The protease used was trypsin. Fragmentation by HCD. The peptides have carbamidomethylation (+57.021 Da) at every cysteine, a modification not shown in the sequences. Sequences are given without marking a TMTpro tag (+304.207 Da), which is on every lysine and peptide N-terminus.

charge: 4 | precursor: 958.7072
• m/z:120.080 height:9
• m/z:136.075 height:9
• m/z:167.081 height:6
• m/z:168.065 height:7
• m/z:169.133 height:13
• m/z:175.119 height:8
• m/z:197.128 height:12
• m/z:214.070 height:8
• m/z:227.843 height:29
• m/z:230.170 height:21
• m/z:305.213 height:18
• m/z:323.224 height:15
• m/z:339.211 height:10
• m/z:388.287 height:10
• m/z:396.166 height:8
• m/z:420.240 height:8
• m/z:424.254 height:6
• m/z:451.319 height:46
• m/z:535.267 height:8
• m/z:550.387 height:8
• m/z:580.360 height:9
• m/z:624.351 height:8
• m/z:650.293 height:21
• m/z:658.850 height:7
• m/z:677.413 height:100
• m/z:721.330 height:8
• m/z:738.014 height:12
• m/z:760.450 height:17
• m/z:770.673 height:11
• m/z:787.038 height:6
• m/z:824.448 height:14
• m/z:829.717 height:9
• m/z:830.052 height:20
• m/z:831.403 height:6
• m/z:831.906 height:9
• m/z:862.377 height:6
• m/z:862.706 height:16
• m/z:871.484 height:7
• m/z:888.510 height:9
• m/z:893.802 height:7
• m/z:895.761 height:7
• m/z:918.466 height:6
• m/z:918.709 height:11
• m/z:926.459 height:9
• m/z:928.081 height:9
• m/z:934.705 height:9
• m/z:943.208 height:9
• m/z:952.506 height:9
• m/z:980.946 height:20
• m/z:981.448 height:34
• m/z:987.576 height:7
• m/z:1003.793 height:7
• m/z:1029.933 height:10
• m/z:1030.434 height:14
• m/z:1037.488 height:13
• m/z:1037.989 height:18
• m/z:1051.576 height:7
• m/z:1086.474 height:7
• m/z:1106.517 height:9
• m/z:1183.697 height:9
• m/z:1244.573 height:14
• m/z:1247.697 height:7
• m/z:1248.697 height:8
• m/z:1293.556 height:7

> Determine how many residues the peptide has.
A total of 24 residues.

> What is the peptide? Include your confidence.
- DDDAYKTEDS[Phospho]DDIHFEPVVQM[Oxidation]PEK (fairly confident)
- DDDAYKT[Phospho]EDSDDIHFEPVVQM[Oxidation]PEK (doubtful)

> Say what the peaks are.
m/z 120.080: F immonium
m/z 136.075: Y immonium
m/z 169.133: internal-PV-28
m/z 197.128: internal-PV
m/z 305.213: cleaved tag
m/z 339.211: y3^2+
m/z 420.240: b1
m/z 424.254: internal-PVVQ
m/z 451.319: y1
m/z 535.267: b2
m/z 580.360: y2
m/z 624.351: y8^2+
m/z 650.293: b3
m/z 658.850: b6^2+
m/z 677.413: y3
m/z 721.330: b4
m/z 760.450: y4-64
m/z 824.448: y4
m/z 831.403: b9^2+
m/z 831.906: b9^2+ M+1
m/z 862.377: b16^3+
m/z 862.706: b16^3+ M+1
m/z 888.510: y5-64
m/z 952.506: y5
m/z 980.946: b12-98^2+
m/z 981.448: b12-98^2+ M+1
m/z 987.576: y6-64
m/z 1029.933: b12^2+
m/z 1030.434: b12^2+ M+1
m/z 1037.488: b13-98^2+
m/z 1037.989: b13-98^2+ M+1
m/z 1051.576: y6
m/z 1086.474: b13^2+
m/z 1183.697: y8-64
m/z 1247.697: y8
m/z 1248.697: y8 M+1

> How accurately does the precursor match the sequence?
That is an error of -1.5 ppm, since the calculated m/z is 958.7087.

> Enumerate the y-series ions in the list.
y1, y2, y3, y4, y5, y6 and y8.

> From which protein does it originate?
RanBP2-like and GRIP domain-containing protein 3 (RGPD3, A6NKT7), residues 1024 to 1047 (not unique: other genes encoding it, 4).

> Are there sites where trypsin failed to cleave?
1; cleavage was missed after K6.